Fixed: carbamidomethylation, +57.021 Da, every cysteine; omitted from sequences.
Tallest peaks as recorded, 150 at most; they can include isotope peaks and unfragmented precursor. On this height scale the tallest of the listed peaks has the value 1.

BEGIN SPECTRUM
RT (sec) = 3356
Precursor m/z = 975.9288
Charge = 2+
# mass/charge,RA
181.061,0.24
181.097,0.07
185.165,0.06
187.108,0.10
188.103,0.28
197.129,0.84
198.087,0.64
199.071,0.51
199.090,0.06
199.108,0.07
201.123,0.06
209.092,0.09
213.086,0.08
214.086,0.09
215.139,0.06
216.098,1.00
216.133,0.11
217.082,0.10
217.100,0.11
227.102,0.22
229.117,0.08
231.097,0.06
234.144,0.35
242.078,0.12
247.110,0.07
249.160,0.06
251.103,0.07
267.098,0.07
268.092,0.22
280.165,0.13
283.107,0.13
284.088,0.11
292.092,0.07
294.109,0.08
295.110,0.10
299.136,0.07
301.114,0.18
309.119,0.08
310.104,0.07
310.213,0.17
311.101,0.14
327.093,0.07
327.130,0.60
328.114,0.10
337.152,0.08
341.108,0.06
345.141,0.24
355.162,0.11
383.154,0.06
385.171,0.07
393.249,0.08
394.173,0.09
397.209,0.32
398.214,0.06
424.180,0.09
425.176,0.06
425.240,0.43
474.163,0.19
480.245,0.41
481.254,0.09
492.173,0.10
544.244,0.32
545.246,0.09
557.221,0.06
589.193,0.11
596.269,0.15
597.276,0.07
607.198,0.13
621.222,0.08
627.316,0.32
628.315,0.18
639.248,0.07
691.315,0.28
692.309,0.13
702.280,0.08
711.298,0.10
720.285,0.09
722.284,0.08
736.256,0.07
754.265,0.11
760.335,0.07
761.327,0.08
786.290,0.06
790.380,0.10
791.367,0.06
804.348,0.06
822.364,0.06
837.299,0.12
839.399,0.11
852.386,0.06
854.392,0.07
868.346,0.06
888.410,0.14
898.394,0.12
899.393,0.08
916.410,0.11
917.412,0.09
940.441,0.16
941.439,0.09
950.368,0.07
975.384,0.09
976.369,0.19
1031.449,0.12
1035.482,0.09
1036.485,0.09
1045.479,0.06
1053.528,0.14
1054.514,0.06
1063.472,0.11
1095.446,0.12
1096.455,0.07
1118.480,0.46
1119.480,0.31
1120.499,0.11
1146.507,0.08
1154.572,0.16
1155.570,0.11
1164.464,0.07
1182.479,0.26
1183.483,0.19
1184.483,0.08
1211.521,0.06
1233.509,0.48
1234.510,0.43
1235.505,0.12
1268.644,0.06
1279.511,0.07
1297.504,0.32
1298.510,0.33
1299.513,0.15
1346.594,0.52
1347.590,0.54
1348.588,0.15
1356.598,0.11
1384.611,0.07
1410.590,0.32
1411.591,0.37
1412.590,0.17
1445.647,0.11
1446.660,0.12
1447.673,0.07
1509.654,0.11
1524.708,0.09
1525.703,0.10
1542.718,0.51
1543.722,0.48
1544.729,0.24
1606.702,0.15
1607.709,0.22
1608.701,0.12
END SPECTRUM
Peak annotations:
- 188.103: a_2
- 198.087: b_2-H2O
- 199.071: b_2-NH3
- 199.090: b_2-H2O 13C
- 216.098: b_2
- 216.133: y_2-H2O
- 217.100: b_2 13C
- 234.144: y_2
- 242.078: SD(-h2o)G internal
- 310.213: PVL internal
- 327.130: b_3-H2O
- 328.114: b_3-NH3
- 345.141: b_3
- 397.209: y_3
- 398.214: y_3 13C
- 424.180: b_4-H2O
- 425.240: PVLD internal
- 480.245: y_4-CH4SO
- 544.244: y_4
- 545.246: y_4 13C
- 627.316: y_5-CH4SO
- 628.315: y_5-CH4SO 13C
- 691.315: y_5
- 790.380: y_6-CH4SO
- 1031.449: y_9-CH4SO
- 1095.446: y_9
- 1096.455: y_9 13C
- 1118.480: y_10-CH4SO
- 1119.480: y_10-CH4SO 13C
- 1164.464: y_10-H2O
- 1182.479: y_10
- 1183.483: y_10 13C
- 1184.483: y_10 13C2
- 1233.509: y_11-CH4SO
- 1234.510: y_11-CH4SO 13C
- 1235.505: y_11-CH4SO 13C2
- 1297.504: y_11
- 1298.510: y_11 13C
- 1299.513: y_11 13C2
- 1346.594: y_12-CH4SO
- 1347.590: y_12-CH4SO 13C
- 1348.588: y_12-CH4SO 13C2
- 1410.590: y_12
- 1411.591: y_12 13C
- 1412.590: y_12 13C2
- 1509.654: y_13
- 1542.718: y_14-CH4SO
- 1543.722: y_14-CH4SO 13C
- 1544.729: y_14-CH4SO 13C2
- 1606.702: y_14
- 1607.709: y_14 13C
- 1608.701: y_14 13C2
Best hit: NTEPVLDSD(-h2o)GSYFM(ox)YSK
Chance of being right: 65%
Lower-ranked matches: NTEPVLDSDGS(-h2o)YFM(ox)YSK, probability 15%
Positional isomers that this scan does not fully resolve.

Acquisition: Proteolytic enzyme: trypsin. Instrument = Q Exactive; fragmentation = HCD.